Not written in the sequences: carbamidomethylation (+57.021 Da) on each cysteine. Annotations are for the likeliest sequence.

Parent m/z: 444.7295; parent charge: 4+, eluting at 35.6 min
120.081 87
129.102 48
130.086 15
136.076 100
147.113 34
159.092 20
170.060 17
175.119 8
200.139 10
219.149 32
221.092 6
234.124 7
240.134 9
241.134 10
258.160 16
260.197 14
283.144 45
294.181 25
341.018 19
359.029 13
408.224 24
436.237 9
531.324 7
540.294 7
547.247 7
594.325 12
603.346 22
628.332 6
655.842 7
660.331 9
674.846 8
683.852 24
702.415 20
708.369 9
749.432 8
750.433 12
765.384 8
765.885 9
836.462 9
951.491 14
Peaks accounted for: 120.081 (imm F); 129.102 (y1-H2O); 130.086 (y1-NH3); 136.076 (imm Y); 147.113 (y1); 219.149 (a2); 221.092 (int(YG)); 294.181 (y2); 408.224 (y3); 540.294 (y9++); 594.325 (y5); 674.846 (y12-H2O++); 683.852 (y12++); 708.369 (y6); 765.384 (y13++); 765.885 (y13++ 13C); 836.462 (y7); 951.491 (y8)
Likeliest peptide: VFYGTEKDKNSVNFK
Confidence: confident, 99%
Modifications: none
Chemical formula: C81H122N20O25
Monoisotopic mass: 1774.8890 Da
Backbone bonds with an ion: 10 of 14
Protein: X-ray repair cross-complementing protein 6 (XRCC6, P12956)
Location: 86-100
Measured neutral mass: 1774.889 Da
Stretches of unproven order: V1-F2, G4-E6, S11-V12

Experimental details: Sample from Homo sapiens. Recorded for this sample: clinical group: histologically normal; time: fetal; material: liver; extract: basic reversed-phase peptide fractionation; method: basic reversed-phase fractionation, LTQ Orbitrap Elite; fraction: 09. Fragmentation by HCD.